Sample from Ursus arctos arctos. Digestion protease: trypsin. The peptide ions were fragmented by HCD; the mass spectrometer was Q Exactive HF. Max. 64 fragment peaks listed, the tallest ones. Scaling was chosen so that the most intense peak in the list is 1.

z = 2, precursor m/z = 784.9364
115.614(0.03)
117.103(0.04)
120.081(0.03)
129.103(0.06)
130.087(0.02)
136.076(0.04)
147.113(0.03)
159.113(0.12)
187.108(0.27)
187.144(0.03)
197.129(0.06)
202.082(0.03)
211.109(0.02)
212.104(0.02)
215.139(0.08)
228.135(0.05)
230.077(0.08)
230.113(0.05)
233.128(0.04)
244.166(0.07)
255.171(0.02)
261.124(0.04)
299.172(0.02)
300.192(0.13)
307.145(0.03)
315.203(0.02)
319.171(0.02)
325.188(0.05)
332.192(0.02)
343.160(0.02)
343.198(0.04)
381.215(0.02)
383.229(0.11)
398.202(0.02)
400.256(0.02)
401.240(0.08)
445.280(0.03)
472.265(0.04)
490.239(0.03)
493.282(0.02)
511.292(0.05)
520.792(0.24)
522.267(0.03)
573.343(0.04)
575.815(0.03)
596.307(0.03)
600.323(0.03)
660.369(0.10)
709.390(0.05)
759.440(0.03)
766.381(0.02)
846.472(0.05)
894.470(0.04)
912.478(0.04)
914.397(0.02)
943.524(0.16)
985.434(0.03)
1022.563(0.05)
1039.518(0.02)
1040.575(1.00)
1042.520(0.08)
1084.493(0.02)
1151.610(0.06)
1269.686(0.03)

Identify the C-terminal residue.
The residue is lysine (K).

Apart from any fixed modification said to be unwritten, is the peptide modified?
Nope.

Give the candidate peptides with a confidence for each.
#1 SVLTQPPSVSGALGQK, near certain, 99%

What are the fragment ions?
m/z 1040.575: y11+
m/z 187.108: b2+
m/z 520.792: y11++
m/z 943.524: y10+
m/z 300.192: b3+
m/z 159.113: a2+
m/z 383.229: b4-H2O+
m/z 660.369: y7+
m/z 215.139: LT internal
m/z 401.240: b4+
m/z 1151.610: y12-NH3+
m/z 197.129: LT-H2O internal
m/z 129.103: y1-H2O+
m/z 325.188: LTQ-H2O internal
m/z 230.113: TQ internal
m/z 846.472: y9+
m/z 1022.563: y11-H2O+
m/z 511.292: b5-H2O+
m/z 343.198: LTQ internal
m/z 472.265: y10++
m/z 573.343: y6+
m/z 147.113: y1+
m/z 187.144: LT-CO internal
m/z 445.280: y4+
m/z 759.440: y8+
m/z 575.815: y12-H2O++
m/z 1269.686: y13+
m/z 212.104: TQ-H2O internal
m/z 299.172: LGQ internal
m/z 381.215: PPSV internal
m/z 332.192: y3+
m/z 130.087: y1-NH3+

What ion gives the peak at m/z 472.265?
Ion y10++ is the peak at m/z 472.265: the last 10 residues (PSVSGALGQK), charge 2+.